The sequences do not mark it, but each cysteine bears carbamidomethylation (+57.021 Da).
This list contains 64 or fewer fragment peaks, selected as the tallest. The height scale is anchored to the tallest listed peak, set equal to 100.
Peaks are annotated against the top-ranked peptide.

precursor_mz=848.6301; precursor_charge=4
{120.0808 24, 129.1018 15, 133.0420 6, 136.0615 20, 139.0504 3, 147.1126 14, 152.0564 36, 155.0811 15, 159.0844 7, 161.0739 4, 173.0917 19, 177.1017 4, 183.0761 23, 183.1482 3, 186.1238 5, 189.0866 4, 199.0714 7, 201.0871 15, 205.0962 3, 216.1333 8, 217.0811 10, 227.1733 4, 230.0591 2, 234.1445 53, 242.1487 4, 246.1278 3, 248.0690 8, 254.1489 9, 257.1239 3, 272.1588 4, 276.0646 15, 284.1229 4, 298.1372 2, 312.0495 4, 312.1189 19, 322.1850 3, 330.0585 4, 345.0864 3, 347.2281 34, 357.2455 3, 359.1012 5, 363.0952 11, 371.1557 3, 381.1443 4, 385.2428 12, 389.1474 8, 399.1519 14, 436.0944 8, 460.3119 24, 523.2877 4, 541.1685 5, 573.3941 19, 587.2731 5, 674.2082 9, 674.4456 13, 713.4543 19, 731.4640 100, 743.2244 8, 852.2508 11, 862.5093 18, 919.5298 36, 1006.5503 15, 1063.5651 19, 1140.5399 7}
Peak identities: 147.1126 -> y1 +K; 234.1445 -> y2 +S; 347.2281 -> y3 +I; 460.3119 -> y4 +L; 573.3941 -> y5 +L; 674.4456 -> y6 +T; 731.4640 -> y7 +G; 862.5093 -> y8 +M; 919.5298 -> y9 +G; 1006.5503 -> y10 +S; 1063.5651 -> y11 +G; 201.0871 -> b2 +EA; 852.2508 -> b7; 129.1018 -> y1-H2O; 216.1333 -> y2-H2O; 713.4543 -> y7-H2O; 523.2877 -> y11-H2O^2+; 183.0761 -> b2-H2O; 312.1189 -> b3-H2O; 399.1519 -> b4-H2O; 674.2082 -> b6-H2O; 173.0917 -> a2; 177.1017 -> internal GF-CO; 189.0866 -> internal ES-CO; 199.0714 -> internal ES-H2O; 205.0962 -> internal GF; 217.0811 -> internal ES; 227.1733 -> internal LL; 230.0591 -> internal SC-H2O; 242.1487 -> internal LQ; 248.0690 -> internal SC; 254.1489 -> internal GTL-H2O; 272.1588 -> internal GTL; 276.0646 -> internal CD; 345.0864 -> internal SCD-H2O; 363.0952 -> internal SCD; 385.2428 -> internal GTLL; 389.1474 -> internal DCL; 436.0944 -> internal CDC; 120.0808 -> immonium F; 133.0420 -> immonium C(cam)
Suggested sequence: EAESCDCLQGFQLTHS[+79.9663]LGGGTGSGMGTLLISK
How sure: toss-up, 50%
Other possibilities: EAESCDCLQGFQLT[+79.9663]HSLGGGTGSGMGTLLISK - long shot, 20%; EAESCDCLQGFQLT[+79.9663]HSLGGGTGSGMGTLLLSK - long shot, 10%; EAESCDCLQGFQLTHSLGGGT[+79.9663]GSGMGTLLISK - long shot, 5%

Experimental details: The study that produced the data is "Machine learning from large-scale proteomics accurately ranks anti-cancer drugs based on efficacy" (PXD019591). The biological source of the sample is Homo sapiens. Recorded for this sample: material: cancer cell line. Digestion of the proteins employed trypsin. Instrument | Q Exactive Plus.